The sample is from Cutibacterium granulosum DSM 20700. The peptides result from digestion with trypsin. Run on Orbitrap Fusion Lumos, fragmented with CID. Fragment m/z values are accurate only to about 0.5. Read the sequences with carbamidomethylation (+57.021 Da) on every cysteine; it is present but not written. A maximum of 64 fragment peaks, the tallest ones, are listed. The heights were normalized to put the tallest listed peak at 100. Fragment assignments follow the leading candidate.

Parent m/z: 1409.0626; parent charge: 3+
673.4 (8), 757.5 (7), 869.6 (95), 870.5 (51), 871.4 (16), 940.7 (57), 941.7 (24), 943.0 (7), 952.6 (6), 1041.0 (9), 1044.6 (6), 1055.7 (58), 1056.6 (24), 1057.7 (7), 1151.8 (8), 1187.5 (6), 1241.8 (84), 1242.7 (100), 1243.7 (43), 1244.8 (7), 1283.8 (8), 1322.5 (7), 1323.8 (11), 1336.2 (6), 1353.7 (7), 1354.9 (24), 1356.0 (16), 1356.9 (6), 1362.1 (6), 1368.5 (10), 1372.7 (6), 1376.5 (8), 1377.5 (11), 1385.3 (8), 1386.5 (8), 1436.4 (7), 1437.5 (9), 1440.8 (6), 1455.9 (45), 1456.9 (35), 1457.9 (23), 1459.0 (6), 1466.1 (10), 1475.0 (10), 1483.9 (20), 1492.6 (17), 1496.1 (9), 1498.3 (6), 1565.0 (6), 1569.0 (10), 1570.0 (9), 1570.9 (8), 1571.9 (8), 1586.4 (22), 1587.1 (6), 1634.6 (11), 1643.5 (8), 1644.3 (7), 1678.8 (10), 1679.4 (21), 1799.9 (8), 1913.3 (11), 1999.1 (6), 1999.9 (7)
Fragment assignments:
673.4  y6
869.6  y8
940.7  y9
1055.7  y10
1241.8  y11
1354.9  y12
1455.9  y13
1569.0  y14
1999.1  y18
1151.8  b11
1353.7  b13
1385.3  b27++
1492.6  b29++
1799.9  y34-H2O++
870.5  y8 isotope
941.7  y9 isotope
1056.6  y10 isotope
1356.0  y12 isotope
1456.9  y13 isotope
1570.0  y14 isotope
1999.9  y18 isotope
Best match: TVVGNHITSLEMAGCSLTLLGASDDLITLWDAPVNTLGLR via the M+1 peak
P(correct): 35%
Not ruled out: TVVGN[Deamidated]HITSLEMAGCSLTLLGASDDLITLWDAPVNTLGLR, 30%